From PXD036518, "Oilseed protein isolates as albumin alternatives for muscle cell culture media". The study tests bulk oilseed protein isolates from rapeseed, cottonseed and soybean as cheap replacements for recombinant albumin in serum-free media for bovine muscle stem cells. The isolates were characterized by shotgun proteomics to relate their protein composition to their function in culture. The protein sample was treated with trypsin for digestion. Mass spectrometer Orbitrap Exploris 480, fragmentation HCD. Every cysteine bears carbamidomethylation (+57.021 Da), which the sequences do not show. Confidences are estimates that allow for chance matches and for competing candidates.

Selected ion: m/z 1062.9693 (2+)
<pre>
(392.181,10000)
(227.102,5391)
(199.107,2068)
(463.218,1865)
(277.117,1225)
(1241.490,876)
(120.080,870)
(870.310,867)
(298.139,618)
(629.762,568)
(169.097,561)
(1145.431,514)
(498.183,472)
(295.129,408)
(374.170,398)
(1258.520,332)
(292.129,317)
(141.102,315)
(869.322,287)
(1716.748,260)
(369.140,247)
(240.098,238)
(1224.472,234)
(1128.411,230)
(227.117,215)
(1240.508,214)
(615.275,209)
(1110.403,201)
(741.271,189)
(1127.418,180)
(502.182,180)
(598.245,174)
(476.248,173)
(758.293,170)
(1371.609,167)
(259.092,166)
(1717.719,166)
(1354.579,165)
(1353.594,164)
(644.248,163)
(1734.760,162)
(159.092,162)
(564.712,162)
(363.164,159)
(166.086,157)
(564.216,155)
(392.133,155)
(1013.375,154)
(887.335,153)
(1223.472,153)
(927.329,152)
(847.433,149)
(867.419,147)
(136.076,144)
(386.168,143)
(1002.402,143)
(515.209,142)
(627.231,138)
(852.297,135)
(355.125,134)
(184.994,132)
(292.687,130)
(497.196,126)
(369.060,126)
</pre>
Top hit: QQEEENEGSNILSGFAPEF (confident, 99%)
Modifications: none
Molecular formula: C91H133N23O36
Error: -2.0 ppm
Explained intensity: 88%
From protein: Glycinin G2 (GY2, P04405)
Location: 207-225
Neutral mass: 2123.924 Da
Stretches of unproven order: Q1-E3, G8-N10, S13-F15
Matched peaks: [(120.080, "Imm-F"), (141.102, "int AP-CO"), (166.086, "y1"), (169.097, "int AP"), (199.107, "int PE-CO"), (227.102, "int PE"), (240.098, "b2-NH3"), (259.092, "int EE"), (277.117, "y2-H2O"), (292.129, "int SGF"), (295.129, "y2"), (298.139, "int APE"), (363.164, "int SGFA"), (369.140, "b3-NH3"), (374.170, "y3-H2O"), (386.168, "b3"), (392.181, "y3"), (463.218, "y4"), (497.196, "b4-H2O"), (498.183, "b4-NH3"), (515.209, "b4"), (627.231, "b5-NH3"), (644.248, "b5"), (741.271, "b6-NH3"), (758.293, "b6"), (867.419, "y8"), (869.322, "b7-H2O"), (870.310, "b7-NH3"), (887.335, "b7"), (927.329, "b8-NH3"), (1013.375, "b9-H2O"), (1127.418, "b10-H2O"), (1128.411, "b10-NH3"), (1145.431, "b10"), (1240.508, "b11-H2O"), (1241.490, "b11-NH3"), (1258.520, "b11"), (1353.594, "b12-H2O"), (1354.579, "b12-NH3"), (1371.609, "b12"), (1716.748, "b16-NH3")]